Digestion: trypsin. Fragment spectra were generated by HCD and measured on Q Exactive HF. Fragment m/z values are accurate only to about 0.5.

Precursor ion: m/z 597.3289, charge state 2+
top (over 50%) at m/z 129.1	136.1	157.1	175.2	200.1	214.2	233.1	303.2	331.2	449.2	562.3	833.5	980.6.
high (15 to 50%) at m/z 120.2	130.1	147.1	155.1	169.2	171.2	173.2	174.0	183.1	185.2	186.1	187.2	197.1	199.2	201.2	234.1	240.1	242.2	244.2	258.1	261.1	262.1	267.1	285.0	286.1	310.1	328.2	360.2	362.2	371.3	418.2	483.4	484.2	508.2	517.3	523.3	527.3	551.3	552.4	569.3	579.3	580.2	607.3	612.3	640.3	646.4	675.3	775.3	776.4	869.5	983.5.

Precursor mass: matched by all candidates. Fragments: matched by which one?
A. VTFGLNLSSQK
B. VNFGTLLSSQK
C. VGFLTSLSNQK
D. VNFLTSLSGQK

Candidate B: VNFGTLLSSQK.

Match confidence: 0.99
Annotation:
- y1-18, 129.1
- y1, 147.1
- b2, 214.2
- y3, 362.2
- b4, 418.2
- y4, 449.2
- y5, 562.3
- y6, 675.3
- y7, 776.4
- y8, 833.5
- y9, 980.6